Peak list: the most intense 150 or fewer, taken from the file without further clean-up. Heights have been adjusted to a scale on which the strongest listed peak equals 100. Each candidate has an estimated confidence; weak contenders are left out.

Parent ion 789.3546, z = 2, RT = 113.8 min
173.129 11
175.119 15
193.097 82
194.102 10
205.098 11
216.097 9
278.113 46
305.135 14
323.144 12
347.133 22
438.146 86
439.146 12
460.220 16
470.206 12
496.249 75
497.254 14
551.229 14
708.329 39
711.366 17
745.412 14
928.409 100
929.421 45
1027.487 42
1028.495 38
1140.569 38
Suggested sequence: [+57.0215]-YGC[+57.0215]IVGYPDGTYR (confidence 70%); or other (confidence 30%)
Annotated peaks:
- 175.119: y1
- 193.097: a1
- 194.102: a1 isotope
- 278.113: b2
- 438.146: b3
- 439.146: b3 isotope
- 496.249: y4
- 497.254: y4 isotope
- 551.229: b4
- 708.329: y6
- 928.409: y8
- 1027.487: y9
- 1028.495: y9 isotope
- 1140.569: y10

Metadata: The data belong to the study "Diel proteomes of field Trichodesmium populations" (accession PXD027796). Conditions of this sample: organism: Trichodesmium; material: colonies of mixed morphology; setting: open ocean surface, subtropical Atlantic; extract: SDS protein extract, tryptic digest. Proteins were cut into peptides with trypsin. Which instrument? Q Exactive HF.